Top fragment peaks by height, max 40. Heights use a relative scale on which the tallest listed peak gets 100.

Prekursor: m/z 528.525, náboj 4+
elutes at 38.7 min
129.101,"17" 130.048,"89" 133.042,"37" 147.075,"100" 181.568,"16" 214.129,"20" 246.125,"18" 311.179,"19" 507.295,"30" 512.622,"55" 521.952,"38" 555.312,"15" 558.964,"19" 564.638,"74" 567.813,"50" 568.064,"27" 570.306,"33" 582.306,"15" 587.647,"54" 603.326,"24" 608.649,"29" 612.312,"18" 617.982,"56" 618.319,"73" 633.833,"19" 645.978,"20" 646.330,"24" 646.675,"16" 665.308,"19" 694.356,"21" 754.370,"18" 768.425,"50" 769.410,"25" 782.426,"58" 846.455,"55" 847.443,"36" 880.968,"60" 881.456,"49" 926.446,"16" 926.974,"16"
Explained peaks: 147.075 -> y1, 214.129 -> b2, 311.179 -> b3, 507.295 -> b5, 754.370 -> b7, 633.833 -> b11^2, 782.426 -> b14^2, 521.952 -> b14^3, 846.455 -> b15^2, 564.638 -> b15^3, 617.982 -> b16^3, 130.048 -> y1-NH3, 567.813 -> b10-NH3^2, 133.042 -> immonium C(cam), 618.319 -> b16^3+i
First choice: RGPPVSC(cam)IKRDSPIQC(cam)IQ
Confidence: very strong, 99%
Modifications: carbamidomethylation on C7 and carbamidomethylation on C16 | Monoisotopic mass: 2110.0776 Da | Intensity explained: 52% | Organism: Homo sapiens | Measured neutral mass: 2110.071 Da | Stretches of unproven order: R1-G2, P4-V5, S6-C7, I8-D11, S12-I14

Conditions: Sample: Homo sapiens. Sample details: material: tear fluid; extract: endogenous peptides (10 kDa filtrate). The peptides were analyzed without enzymatic digestion. MS/MS on Orbitrap Eclipse, fragmentation by HCD.